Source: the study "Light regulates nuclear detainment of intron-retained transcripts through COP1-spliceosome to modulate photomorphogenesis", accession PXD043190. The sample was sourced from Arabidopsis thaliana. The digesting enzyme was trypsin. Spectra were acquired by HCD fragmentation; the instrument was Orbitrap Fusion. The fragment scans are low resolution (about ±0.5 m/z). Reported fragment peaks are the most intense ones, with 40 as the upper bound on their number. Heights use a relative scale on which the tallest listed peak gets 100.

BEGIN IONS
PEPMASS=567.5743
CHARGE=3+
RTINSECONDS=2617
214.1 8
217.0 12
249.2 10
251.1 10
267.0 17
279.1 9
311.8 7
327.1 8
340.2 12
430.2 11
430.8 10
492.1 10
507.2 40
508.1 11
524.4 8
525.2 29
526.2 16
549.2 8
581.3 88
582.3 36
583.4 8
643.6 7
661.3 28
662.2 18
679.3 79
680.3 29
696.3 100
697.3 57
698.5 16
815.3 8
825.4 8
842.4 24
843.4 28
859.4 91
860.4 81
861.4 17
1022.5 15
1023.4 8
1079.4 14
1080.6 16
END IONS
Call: EHGNSPGYYDGRYW
Confidence: 0.99
Chemical formula: C77H97N21O24; Monoisotopic mass: 1699.7015 Da; Intensity explained: 70%; Bonds covered: 8 of 13; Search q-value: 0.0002; Source protein: Ribulose bisphosphate carboxylase small subunit 1A, chloroplastic (RBCS-1A, P10795); Measured neutral mass: 1699.701 Da; Termini: one end was not made by the enzyme
Matched peaks:
524.4  y3
581.3  y4
696.3  y5
859.4  y6
430.2  y6²⁺
1022.5  y7
1079.4  y8
267.0  b2
525.2  b5
311.8  b6²⁺
679.3  b7
340.2  b7²⁺
842.4  b8
249.2  b2-H2O
661.3  b7-H2O
825.4  b8-NH3
507.2  b5-H2O or y3-NH3
582.3  y4 isotope
680.3  b7 isotope
697.3  y5 isotope
1023.4  y7 isotope